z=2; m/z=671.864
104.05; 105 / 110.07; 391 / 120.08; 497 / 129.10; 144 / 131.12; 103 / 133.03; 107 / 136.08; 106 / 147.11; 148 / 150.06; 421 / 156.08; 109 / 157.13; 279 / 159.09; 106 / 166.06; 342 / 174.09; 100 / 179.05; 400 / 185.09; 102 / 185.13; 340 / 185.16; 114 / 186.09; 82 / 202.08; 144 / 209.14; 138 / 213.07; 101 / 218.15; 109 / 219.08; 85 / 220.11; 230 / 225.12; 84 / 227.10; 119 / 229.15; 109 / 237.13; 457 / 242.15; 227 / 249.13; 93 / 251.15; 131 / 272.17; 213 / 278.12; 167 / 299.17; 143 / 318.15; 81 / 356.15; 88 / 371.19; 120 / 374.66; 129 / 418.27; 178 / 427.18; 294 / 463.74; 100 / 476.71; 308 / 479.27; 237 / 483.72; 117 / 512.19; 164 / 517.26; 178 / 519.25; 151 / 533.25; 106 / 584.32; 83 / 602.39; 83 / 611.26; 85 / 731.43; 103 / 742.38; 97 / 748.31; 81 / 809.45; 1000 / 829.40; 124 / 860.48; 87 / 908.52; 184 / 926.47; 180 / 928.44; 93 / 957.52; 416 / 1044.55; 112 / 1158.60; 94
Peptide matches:
1. IANSPEEAISLAK	99%
Modified residues: none; Chemical formula: C58H99N15O21; Cleavages seen: 9 of 12; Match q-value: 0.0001; Protein: 14-3-3 protein sigma (SFN, P31947); Stretches of unproven order: I1-A2, A8-I9, S10-L11
Identified fragments:
147.11	y1
218.15	y2
418.27	y4
602.39	y6
731.43	y7
860.48	y8
957.52	y9
479.27	y9²⁺
1044.55	y10
1158.60	y11
185.13	b2
299.17	b3
129.10	y1-H2O
157.13	a2
356.15	int. PEE

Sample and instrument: The sample material stems from Homo sapiens. Saliva from people presenting with symptoms suggestive of tuberculosis was profiled by label-free shotgun proteomics to find candidate diagnostic protein biomarkers. Eleven confirmed TB cases were age-matched with eleven patients with other respiratory diseases, and pooled TB and non-TB samples were also run. Recorded for this sample: material: saliva. Proteins were proteolysed with trypsin. The spectra come from Q Exactive, and fragmentation was by HCD.